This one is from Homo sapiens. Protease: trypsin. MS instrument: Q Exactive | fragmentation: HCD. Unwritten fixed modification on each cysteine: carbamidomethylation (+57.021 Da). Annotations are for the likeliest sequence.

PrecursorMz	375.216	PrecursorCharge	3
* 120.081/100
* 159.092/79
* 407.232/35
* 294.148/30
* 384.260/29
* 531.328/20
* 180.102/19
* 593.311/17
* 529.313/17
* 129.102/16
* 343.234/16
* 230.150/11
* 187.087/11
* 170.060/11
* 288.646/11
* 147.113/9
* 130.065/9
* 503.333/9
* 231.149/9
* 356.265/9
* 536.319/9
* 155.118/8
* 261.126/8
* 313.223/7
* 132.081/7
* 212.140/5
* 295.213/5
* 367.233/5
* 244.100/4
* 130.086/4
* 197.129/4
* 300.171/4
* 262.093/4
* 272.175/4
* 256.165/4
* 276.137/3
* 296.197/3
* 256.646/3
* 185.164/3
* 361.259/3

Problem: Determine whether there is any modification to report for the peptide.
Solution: Affirmative: oxidation on M8.

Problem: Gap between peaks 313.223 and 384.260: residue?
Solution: Observed 71.037, residue mass 71.037, matched to alanine (A).

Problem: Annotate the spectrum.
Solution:
147.113,y1
294.148,y2
407.232,y3
593.311,y4
313.223,b3
384.260,b4
531.328,b5
129.102,y1-H2O
130.086,y1-NH3
230.150,y2-CH4SO
276.137,y2-H2O
343.234,y3-CH4SO
529.313,y4-CH4SO
288.646,y4-NH3 2+
295.213,b3-H2O
296.197,b3-NH3
367.233,b4-NH3
356.265,a4
503.333,a5
256.165,int. LAA
261.126,int. LM[Oxidation]
272.175,int. WL-CO
300.171,int. WL
120.081,immonium F
159.092,immonium W

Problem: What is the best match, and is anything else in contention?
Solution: KLAAFWLM[Oxidation]K - confident

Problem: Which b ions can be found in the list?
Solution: b3, b4 and b5.

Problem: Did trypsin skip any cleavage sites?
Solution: The sequence shows 1: after K1.

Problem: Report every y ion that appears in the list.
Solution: y1, y2, y3 and y4.